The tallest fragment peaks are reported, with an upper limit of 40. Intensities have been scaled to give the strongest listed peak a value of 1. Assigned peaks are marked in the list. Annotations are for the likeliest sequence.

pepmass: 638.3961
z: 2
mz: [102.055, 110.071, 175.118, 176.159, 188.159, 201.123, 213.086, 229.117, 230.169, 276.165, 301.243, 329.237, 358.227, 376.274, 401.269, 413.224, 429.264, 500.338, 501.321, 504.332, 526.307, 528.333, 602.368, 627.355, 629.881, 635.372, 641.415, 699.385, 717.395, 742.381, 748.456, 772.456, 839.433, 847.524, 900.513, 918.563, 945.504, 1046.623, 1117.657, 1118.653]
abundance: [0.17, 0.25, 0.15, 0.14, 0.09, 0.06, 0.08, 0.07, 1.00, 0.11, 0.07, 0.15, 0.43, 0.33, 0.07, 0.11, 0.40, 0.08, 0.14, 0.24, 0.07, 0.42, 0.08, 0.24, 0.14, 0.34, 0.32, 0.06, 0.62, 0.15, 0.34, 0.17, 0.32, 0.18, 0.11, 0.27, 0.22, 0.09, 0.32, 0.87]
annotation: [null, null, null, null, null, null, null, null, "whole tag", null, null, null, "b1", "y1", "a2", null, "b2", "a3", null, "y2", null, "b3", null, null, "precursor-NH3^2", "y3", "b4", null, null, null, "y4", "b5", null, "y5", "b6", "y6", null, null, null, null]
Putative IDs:
1. [TMT6plex]-QAVLMQK[TMT6plex] 99%
Modified residues: a TMT 6/10/11-plex tag on the N-terminus and a TMT 6/10/11-plex tag on K7; Calculated mass: 1274.7786 Da; Share of listed intensity explained: 51%; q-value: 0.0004; Protein: Clu domain-containing protein (NEMVEDRAFT_v1g60050, A7RFD0); Location: 1120-1126; Species: Nematostella vectensis

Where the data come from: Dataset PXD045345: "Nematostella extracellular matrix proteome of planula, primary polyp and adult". Biological source: Nematostella vectensis. Recorded for this sample: material: decellularized mesoglea (extracellular matrix). Digestion protease: trypsin. Measurements were performed with Q Exactive as the instrument.